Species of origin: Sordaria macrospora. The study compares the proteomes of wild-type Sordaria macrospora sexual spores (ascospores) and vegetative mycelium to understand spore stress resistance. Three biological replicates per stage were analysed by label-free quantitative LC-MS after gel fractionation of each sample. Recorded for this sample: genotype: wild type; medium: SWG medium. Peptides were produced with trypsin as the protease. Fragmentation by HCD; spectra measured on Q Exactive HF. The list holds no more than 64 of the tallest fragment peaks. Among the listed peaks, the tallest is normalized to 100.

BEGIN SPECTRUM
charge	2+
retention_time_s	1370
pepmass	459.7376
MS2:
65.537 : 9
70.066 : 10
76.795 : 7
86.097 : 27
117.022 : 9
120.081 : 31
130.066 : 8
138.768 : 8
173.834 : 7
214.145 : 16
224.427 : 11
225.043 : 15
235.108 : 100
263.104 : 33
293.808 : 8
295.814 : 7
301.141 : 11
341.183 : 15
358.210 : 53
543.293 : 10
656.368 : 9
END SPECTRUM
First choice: DFLANPNK
Confidence in the match: 0.90
Error: -0.0 ppm; Bond coverage: 3 of 7; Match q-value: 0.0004; Protein: Catalase-peroxidase (katG, A0A8S8ZXI8); Protein positions: 367-374; Taxon: Sordaria macrospora; Measured neutral mass: 917.461 Da
Matched peaks: a2 at 235.11 | y3 at 358.21 | b2 at 263.10 | immonium F at 120.08 | immonium L/I at 86.10 | y3-NH3 at 341.18 | y5 at 543.29 | immonium P at 70.07 | y6 at 656.37